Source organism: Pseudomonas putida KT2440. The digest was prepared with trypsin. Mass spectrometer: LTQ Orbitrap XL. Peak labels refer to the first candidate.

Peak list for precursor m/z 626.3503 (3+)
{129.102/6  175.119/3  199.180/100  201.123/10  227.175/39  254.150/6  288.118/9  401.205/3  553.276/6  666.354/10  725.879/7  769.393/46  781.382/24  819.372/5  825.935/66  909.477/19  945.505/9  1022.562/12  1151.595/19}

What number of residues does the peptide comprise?
Peptide length = 17 residues.

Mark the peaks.
| m/z | ion |
|---|---|
| 175.119 | y1+ |
| 199.180 | a2+ |
| 201.123 | int(IS) |
| 227.175 | b2+ |
| 288.118 | int(SAE) |
| 401.205 | int(ISAE) |
| 553.276 | y5+ |
| 666.354 | y6+ |
| 725.879 | y13++ |
| 769.393 | y14++ |
| 781.382 | y7+ |
| 825.935 | y15++ |
| 909.477 | y8+ |
| 1022.562 | y9+ |
| 1151.595 | y10+ |

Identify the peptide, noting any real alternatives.
1) LIISAEVELKDLYTGGR [confident]

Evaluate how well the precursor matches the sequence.
A theoretical m/z of 626.3508 puts the error at -0.8 ppm.

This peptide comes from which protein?
Cell division protein ZapE (zapE, Q88NA0), residues 321 to 337.